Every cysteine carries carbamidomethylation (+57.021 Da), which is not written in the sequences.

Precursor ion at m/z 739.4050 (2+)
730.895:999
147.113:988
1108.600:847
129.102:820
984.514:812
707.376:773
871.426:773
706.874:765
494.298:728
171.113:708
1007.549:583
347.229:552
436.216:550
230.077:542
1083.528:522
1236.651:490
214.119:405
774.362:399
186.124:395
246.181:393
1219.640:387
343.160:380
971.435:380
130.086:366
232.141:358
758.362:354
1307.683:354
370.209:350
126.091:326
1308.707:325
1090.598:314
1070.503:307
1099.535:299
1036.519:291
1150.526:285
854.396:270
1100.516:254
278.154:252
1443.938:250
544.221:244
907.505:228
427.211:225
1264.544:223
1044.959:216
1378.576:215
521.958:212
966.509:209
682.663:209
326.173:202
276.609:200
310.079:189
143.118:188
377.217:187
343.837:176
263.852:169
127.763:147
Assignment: [+42.0106]-KAQTTNNAIFTVK
Conf.: good
Backbone bonds with an ion: 9 of 12
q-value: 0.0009
Protein: Hypothetical lipoprotein (Fjoh_1698, A5FJ83)
Location: 153-165
Protein's organism: Flavobacterium johnsoniae
Measured neutral mass: 1476.795 Da
Fragment ions:
m/z 129.102: y1-H2O
m/z 130.086: y1-NH3
m/z 143.118: a1
m/z 147.113: y1
m/z 171.113: b1
m/z 246.181: y2
m/z 347.229: y3
m/z 370.209: b3
m/z 427.211: b8-H2O++
m/z 436.216: b8++
m/z 494.298: y4
m/z 730.895: prec-NH3++
m/z 854.396: b8-NH3
m/z 871.426: b8
m/z 966.509: b9-H2O
m/z 984.514: b9
m/z 1007.549: y9
m/z 1090.598: y10-H2O
m/z 1108.600: y10
m/z 1219.640: y11-NH3
m/z 1236.651: y11
m/z 1307.683: y12

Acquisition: Sample source (organism): Flavobacterium johnsoniae UW101. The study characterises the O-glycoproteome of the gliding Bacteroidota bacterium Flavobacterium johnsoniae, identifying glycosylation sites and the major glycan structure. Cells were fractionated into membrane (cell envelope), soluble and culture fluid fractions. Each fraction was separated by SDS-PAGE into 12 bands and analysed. Experimental condition: strain: UW101; extract: SDS-PAGE gel bands, trypsin digest. Protease: trypsin. Instrument for these spectra: Orbitrap Fusion Lumos.